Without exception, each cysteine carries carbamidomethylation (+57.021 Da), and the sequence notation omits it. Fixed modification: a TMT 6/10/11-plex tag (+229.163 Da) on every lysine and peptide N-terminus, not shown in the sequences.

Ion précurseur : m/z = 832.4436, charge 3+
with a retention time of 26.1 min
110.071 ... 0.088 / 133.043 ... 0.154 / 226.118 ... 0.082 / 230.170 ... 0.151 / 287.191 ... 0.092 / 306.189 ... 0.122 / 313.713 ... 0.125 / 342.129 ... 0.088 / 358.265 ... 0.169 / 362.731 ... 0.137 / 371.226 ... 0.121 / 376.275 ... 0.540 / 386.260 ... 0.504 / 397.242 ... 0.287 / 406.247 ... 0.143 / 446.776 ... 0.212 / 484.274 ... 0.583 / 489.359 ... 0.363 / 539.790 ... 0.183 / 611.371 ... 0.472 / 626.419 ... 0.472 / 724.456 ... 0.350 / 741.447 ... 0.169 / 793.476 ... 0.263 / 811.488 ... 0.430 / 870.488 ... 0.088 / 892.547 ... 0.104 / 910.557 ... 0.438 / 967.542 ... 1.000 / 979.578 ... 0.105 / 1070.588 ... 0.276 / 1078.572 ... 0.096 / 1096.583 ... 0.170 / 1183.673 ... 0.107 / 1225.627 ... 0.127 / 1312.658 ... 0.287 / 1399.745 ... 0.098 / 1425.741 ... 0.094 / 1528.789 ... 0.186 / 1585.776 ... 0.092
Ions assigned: y1 +K = 376.275; y2 +I = 489.359; y3 +H = 626.419; y3^2 = 313.713; y4 +D = 741.447; y4^2 = 371.226; y5 +E = 870.488; y6 +P = 967.542; y6^2 = 484.274; y7 +E = 1096.583; y8 +E = 1225.627; y9 +S = 1312.658; y10 +L = 1425.741; y11 +C = 1585.776; b1 +G = 287.191; b2 +V = 386.260; b4 +PQ = 611.371; b5 +L = 724.456; b6 +S = 811.488; b7 +V = 910.557; b8 +C = 1070.588; b9 +L = 1183.673; b11 +SE = 1399.745; b12 +E = 1528.789; y7-H2O = 1078.572; y7-H2O^2 = 539.790; b6-H2O = 793.476; b7-H2O = 892.547; a2 = 358.265; internal PQ = 226.118; internal PED = 342.129; immonium H = 110.071; immonium C(cam) = 133.043; intact tag = 230.170
Assignment: GVPQLSVCLSEEPEDHIK
Confidence in the match: firm
Mods: only the fixed ones
Molecular formula: C103[13C]8H181N25[15N]2O35S
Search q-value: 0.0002
Observed mass: 2494.309 Da
Order not shown by the fragments: P3-Q4

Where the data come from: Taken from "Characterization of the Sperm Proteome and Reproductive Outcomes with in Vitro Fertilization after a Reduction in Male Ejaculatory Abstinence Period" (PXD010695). The sample material stems from Homo sapiens. Recorded for this sample: material: sperm from semen; clinical group: normal. Proteolysis was carried out with trypsin. Fragmentation was carried out by HCD, with Orbitrap Fusion as the instrument.